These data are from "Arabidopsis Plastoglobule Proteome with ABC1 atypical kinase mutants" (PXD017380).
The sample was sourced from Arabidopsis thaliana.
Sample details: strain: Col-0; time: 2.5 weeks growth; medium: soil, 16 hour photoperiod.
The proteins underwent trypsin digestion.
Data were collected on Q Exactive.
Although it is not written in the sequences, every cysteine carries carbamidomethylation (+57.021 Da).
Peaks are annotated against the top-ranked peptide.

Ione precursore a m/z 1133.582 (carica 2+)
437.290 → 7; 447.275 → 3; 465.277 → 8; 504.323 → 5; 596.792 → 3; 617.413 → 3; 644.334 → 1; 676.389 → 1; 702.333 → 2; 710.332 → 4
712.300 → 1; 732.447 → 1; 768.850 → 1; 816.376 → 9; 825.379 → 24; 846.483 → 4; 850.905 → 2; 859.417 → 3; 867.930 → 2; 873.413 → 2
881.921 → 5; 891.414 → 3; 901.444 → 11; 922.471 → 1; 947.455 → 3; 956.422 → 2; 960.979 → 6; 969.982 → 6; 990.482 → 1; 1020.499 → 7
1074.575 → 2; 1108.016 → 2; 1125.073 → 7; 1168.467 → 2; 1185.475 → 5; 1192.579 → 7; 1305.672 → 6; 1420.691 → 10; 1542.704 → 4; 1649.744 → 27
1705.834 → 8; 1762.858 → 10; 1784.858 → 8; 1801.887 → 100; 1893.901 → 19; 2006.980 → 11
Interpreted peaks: 504.323: y4 | 617.413: y5 | 732.447: y6 | 846.483: y7 | 1074.575: y9 | 1801.887: y16 | 901.444: y16 2+ | 969.982: y17 2+ | 1020.499: y18 2+ | 465.277: b4 | 676.389: b6 | 1192.579: b11 | 596.792: b11 2+ | 1305.672: b12 | 1420.691: b13 | 1649.744: b15 | 825.379: b15 2+ | 1762.858: b16 | 881.921: b16 2+ | 1893.901: b17 | 947.455: b17 2+ | 2006.980: b18 | 1784.858: y16-NH3 | 960.979: y17-H2O 2+ | 447.275: b4-H2O | 644.334: b12-H2O 2+ | 702.333: b13-NH3 2+ | 816.376: b15-H2O 2+ | 873.413: b16-NH3 2+ | 437.290: a4 | 1125.073: precursor-NH3 2+
Peptide call: IITHPNFN[Ammonia-loss]GNTLDNDIMLIK [speculative] / IITHPNFNGN[Ammonia-loss]TLDNDIMLIK [speculative] / IITHPN[Ammonia-loss]FNGNTLDNDIMLIK [speculative]
Measured neutral mass: 2265.149 Da